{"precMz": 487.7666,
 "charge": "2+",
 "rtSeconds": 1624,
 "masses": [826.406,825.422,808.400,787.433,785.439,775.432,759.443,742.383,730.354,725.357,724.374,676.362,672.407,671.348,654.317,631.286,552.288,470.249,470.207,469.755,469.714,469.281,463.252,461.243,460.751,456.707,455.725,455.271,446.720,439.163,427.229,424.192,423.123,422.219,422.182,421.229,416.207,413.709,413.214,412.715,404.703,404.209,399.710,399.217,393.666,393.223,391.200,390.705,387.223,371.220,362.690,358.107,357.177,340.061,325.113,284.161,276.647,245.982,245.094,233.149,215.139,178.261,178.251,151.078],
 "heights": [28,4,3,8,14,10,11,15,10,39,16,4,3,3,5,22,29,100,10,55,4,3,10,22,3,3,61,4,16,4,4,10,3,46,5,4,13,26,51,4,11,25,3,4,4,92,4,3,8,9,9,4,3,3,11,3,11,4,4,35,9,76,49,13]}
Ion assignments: y2 233.15 | y6 676.36 | y7 775.43 | b4 455.27 | b6 671.35 | b7 742.38 | b8²⁺ 422.22 | y2-H2O 215.14 | y4-H2O 387.22 | b5-H2O 552.29 | b5-H2O²⁺ 276.65 | b6-NH3 654.32 | b7-H2O 724.37 | b7-NH3 725.36 | b7-H2O²⁺ 362.69 | b8-H2O 825.42 | b8-NH3 826.41 | b8-H2O²⁺ 413.21 | b8-NH3²⁺ 413.71
Candidate: QAVRDTATL [confident]
Formula: C40H71N13O15
Theoretical neutral mass: 973.5193 Da
Share of listed intensity explained: 32%
Bonds covered: 6 of 8
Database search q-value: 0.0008
From protein: Intermembrane lipid transfer protein VPS13D (VPS13D, Q5THJ4)
Location: 4209-4217
Species: Homo sapiens
Neutral mass: 973.519 Da
Order taken from the database: Q1-A2, D5-T6

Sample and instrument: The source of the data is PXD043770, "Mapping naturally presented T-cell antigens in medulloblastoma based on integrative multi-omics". The sample originates from Homo sapiens. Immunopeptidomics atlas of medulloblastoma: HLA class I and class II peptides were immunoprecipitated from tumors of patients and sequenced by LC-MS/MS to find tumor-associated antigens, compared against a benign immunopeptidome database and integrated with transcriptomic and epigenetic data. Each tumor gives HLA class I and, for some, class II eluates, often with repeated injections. Conditions of this sample: material: brain tumor tissue; clinical group: medulloblastoma; extract: HLA class I immunoprecipitation (W6/32). The peptides went into the measurement without being digested by a protease. Mass spectrometer Orbitrap Fusion Lumos, fragmentation CID.